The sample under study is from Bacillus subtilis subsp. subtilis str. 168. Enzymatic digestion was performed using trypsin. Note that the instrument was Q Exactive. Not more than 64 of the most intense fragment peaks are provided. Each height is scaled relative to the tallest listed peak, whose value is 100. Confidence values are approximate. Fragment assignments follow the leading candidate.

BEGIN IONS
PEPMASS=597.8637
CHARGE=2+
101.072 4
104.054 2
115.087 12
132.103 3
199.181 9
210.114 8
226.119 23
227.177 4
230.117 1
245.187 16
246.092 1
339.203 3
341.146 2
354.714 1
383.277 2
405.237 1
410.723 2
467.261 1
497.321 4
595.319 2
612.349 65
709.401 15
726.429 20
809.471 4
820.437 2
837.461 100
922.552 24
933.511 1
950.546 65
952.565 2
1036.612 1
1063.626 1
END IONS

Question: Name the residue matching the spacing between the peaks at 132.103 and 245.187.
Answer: Observed 113.084, residue mass 113.084, matched to leucine or isoleucine (L/I).

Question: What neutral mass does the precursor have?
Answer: 1193.713 Da. Working: subtract the proton mass 1.00728 from the m/z, then multiply by 2.

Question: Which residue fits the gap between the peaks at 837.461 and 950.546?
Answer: They sit 113.085 apart, and that matches leucine or isoleucine (L/I) (residue mass 113.084).

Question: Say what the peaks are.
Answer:
y1 132.10
y2 245.19
b3 383.28
b4 497.32
b5 612.35
b6 709.40
b7 837.46
b8 950.55
b9 1063.63
y2-H2O 227.18
b5-NH3 595.32
b7-NH3 820.44
b7-NH3^2+ 410.72
b8-NH3 933.51
b8-NH3^2+ 467.26
a7 809.47
a8 922.55
int PQ 226.12
int PQL 339.20
int DPQ 341.15
immonium Q 101.07

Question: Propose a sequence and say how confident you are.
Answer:
  RLLNDPQLIL, probability 0.99

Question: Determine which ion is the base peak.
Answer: m/z 837.461, ion b7, the first 7 residues (RLLNDPQ), charge 1+.

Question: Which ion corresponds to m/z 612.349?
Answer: Assignment for m/z 612.349: b5, i.e. the first 5 residues (RLLND), charge 1+.

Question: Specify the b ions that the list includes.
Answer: b3, b4, b5, b6, b7, b8 and b9.